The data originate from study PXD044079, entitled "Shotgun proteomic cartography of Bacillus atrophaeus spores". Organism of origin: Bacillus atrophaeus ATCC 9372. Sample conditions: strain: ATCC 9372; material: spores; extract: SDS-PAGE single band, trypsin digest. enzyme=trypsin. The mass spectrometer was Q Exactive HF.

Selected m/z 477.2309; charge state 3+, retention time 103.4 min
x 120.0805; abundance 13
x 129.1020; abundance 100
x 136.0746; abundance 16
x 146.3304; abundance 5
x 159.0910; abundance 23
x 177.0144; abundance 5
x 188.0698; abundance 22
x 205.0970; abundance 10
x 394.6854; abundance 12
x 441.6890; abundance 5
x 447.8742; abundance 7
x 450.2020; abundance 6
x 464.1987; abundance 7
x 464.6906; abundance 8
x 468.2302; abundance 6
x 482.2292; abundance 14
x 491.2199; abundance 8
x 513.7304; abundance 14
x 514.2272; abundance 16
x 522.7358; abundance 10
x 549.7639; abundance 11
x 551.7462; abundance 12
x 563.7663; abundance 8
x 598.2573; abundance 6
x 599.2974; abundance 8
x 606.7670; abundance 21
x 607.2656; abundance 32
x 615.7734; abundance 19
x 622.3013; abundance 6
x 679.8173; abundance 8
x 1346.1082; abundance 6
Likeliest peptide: AKQAGGEVLAYVW plus a calcium ion in place of two protons (+37.947 Da), site not determined, 0.40
Marked peaks: {"Imm-Y": 136.0746, "Imm-W": 159.0910, "y1+": 205.0970, "b10++": 482.2292, "b11++": 563.7663, "y12++": 679.8173}